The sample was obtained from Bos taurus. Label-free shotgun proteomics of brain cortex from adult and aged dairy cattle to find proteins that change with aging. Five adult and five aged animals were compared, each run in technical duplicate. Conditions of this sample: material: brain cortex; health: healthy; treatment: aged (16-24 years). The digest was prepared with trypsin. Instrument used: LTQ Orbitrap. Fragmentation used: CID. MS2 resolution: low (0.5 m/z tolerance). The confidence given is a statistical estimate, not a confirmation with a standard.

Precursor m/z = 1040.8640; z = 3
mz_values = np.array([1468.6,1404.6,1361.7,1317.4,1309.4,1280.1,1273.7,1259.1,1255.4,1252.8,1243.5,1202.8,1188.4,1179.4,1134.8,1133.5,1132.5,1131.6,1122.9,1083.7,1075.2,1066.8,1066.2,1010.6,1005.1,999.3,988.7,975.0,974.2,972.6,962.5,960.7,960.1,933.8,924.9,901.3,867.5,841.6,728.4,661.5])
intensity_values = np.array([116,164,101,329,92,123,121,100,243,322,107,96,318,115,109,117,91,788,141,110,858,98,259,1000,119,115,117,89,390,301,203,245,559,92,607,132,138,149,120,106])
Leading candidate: ALESSEELLETANQTLLATDSKDFPQAAK
Reliability: high
Elemental formula: C134H218N34O51
Bonds covered: 12 of 28
Organism: Bos taurus
Neutral mass: 3119.570 Da
Stretches of unproven order: A1-L2, Q14-D23, F24-K29
Explained peaks:
| m/z | ion |
|---|---|
| 661.5 | y6+ |
| 867.5 | y16++ |
| 924.9 | y17++ |
| 960.1 | y18++ |
| 1010.6 | y19++ |
| 1075.2 | y20++ |
| 1131.6 | y21++ |
| 1188.4 | y22++ |
| 1252.8 | y23++ |
| 1317.4 | y24++ |
| 1404.6 | y26++ |
| 1468.6 | y27++ |
| 972.6 | b9+ |
| 1273.7 | b12+ |
| 728.4 | b7-H2O+ |
| 1083.7 | b10-H2O+ |
| 999.3 | b19-H2O++ |